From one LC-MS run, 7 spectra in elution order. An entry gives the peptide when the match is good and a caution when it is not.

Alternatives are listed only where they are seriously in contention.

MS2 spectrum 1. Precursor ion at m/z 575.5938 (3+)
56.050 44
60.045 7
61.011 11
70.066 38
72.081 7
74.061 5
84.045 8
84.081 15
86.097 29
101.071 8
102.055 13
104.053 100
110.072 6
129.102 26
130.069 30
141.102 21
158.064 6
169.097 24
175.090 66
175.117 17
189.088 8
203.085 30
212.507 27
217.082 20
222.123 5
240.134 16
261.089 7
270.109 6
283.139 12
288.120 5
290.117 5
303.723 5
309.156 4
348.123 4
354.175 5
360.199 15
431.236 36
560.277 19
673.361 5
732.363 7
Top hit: MASEMEKDELEAGQR via the M+1 peak
Posterior probability: 99%
PTMs: none | Explained intensity: 59% | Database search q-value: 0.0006 | Measured neutral mass: 1723.760 Da (M+1 peak) | Stretches of unproven order: M1-A2, E4-E9, G13-Q14
Matched peaks:
immonium M	104.053
a2	175.090
y4	431.236
b2	203.085
immonium L/I	86.097
internal SE	217.082
y5	560.277
y1	175.117
y3	360.199
immonium K-NH3	84.081
immonium E	102.055
immonium E-H2O	84.045
internal SE-CO	189.088
immonium Q	101.071
internal EM	261.089
immonium S	60.045
internal ASE-H2O	270.109
b3	290.117
y6	673.361
internal ASE	288.120
internal SEM	348.123

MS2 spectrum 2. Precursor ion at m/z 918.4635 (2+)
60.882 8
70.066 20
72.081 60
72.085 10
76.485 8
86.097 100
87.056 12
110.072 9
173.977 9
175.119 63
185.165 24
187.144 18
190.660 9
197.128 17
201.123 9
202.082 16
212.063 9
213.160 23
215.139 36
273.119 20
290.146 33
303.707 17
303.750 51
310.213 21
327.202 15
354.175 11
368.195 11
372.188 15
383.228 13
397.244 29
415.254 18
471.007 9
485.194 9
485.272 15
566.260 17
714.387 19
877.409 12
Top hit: LTLSVGYSHPVDFEDR via the M+1 peak
Posterior probability: 70%
Measured neutral mass: 1834.912 Da (M+1 peak)
Matched peaks:
immonium L/I	86.097
y1	175.119
immonium V	72.081
b2	215.139
y2	290.146
b4-H2O	397.244
b3-H2O	310.213
immonium P	70.066
y2-NH3	273.119
b4	415.254
a2	187.144
y4	566.260
b2-H2O	197.128
y7	877.409
internal LS	201.123
immonium H	110.072

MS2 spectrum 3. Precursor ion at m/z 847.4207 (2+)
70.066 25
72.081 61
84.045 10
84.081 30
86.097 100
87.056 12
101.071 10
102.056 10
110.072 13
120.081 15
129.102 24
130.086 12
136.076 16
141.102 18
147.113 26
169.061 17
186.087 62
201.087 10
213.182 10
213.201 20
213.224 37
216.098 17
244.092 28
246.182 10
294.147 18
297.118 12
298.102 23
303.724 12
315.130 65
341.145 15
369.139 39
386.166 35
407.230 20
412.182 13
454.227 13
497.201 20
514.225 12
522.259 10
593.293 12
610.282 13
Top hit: ANEAAGIMGLTAADLM(ox)K via the M+1 peak
Posterior probability: 99%
PTMs: oxidation on M16 | Explained intensity: 69% | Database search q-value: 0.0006 | Measured neutral mass: 1692.827 Da (M+1 peak) | Stretches of unproven order: A1-N2, A5-G6, I7-A12
Matched peaks:
immonium L/I	86.097
b3	315.130
b2	186.087
b4-NH3	369.139
b4	386.166
immonium K-NH3	84.081
internal NE	244.092
y1	147.113
y1-H2O	129.102
b3-NH3	298.102
y3	407.230
b6-NH3	497.201
y2	294.147
internal NE-CO	216.098
b2-NH3	169.061
b7-NH3	610.282
y1-NH3	130.086
y5	593.293
immonium N	87.056
b6	514.225
b3-H2O	297.118
y4	522.259
immonium E	102.056
internal EA	201.087
immonium E-H2O	84.045

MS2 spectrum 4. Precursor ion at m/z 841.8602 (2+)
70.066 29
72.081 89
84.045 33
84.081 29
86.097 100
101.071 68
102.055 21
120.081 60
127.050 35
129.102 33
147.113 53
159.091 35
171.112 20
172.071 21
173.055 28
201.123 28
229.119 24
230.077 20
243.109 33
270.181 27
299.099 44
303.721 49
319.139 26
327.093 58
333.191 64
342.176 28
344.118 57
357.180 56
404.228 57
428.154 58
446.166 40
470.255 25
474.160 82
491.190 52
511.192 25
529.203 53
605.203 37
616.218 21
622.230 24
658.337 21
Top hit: N(deam)GGNFMIGGDDAEAWK
Posterior probability: 90%
PTMs: deamidation on N1 | Explained intensity: 55% | Measured neutral mass: 1681.706 Da | Stretches of unproven order: N1-G2, I7-E13
Matched peaks:
immonium L/I	86.097
b5-NH3	474.160
y2	333.191
immonium F	120.081
b4-NH3	327.093
y3	404.228
b4	344.118
y1	147.113
b5	491.190
b6-NH3	605.203
immonium W	159.091
y1-H2O	129.102
immonium E-H2O	84.045
immonium K-NH3	84.081
b2	173.055
internal GNF	319.139
b6	622.230
immonium E	102.055
internal GN	172.071
b3	230.077
internal IG	171.112

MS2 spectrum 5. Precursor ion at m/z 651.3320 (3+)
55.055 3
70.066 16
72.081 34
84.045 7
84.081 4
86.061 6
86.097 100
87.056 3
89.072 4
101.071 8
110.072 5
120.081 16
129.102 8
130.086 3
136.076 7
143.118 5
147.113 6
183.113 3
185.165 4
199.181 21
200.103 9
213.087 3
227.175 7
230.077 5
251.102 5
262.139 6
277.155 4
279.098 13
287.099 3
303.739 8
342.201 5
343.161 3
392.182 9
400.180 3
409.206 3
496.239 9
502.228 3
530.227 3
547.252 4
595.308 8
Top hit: none found
Measured neutral mass: 1950.974 Da

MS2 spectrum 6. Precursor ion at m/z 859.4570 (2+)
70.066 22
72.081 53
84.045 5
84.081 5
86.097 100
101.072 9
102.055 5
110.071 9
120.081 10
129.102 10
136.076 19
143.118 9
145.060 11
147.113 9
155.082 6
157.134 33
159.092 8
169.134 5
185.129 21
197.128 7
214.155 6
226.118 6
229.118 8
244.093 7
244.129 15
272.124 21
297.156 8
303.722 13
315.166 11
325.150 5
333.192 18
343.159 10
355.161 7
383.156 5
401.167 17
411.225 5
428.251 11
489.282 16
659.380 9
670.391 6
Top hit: LAN(deam)GVEMPVFGLGVWK
Posterior probability: 50%
Measured neutral mass: 1716.899 Da
Matched peaks:
immonium L/I	86.097
immonium V	72.081
a2	157.134
immonium P	70.066
b2	185.129
internal N(deam)GV	272.124
y2	333.192
internal N(deam)GVE	401.167
y4	489.282
immonium F	120.081
y1-H2O	129.102
internal AN(deam)GV	343.159
y1	147.113
internal VE	229.118
immonium W	159.092
internal AN(deam)G	244.093
internal PV	197.128
internal PV-CO	169.134
immonium E-H2O	84.045
immonium K-NH3	84.081
immonium E	102.055

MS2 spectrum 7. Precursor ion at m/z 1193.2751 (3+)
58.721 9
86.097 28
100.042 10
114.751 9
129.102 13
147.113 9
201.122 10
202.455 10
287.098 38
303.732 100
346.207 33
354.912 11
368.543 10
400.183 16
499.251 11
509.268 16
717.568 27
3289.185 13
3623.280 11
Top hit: DGNIVSPGTLETTIDIEAIASDDLTNQVLAYAQK via the M+2 peak
Posterior probability: 60%
Measured neutral mass: 3576.803 Da (M+2 peak)
Matched peaks:
b3	287.098
y3	346.207
immonium L/I	86.097
y4	509.268
b4	400.183
y1-H2O	129.102
b5	499.251
y1	147.113

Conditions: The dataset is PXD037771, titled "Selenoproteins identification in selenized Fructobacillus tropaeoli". Species sampled: Fructobacillus tropaeoli. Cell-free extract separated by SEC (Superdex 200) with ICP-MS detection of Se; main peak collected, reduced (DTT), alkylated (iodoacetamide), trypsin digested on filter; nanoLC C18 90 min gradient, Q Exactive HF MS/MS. For digestion, trypsin was used. Fragment spectra were generated by HCD and measured on Q Exactive HF.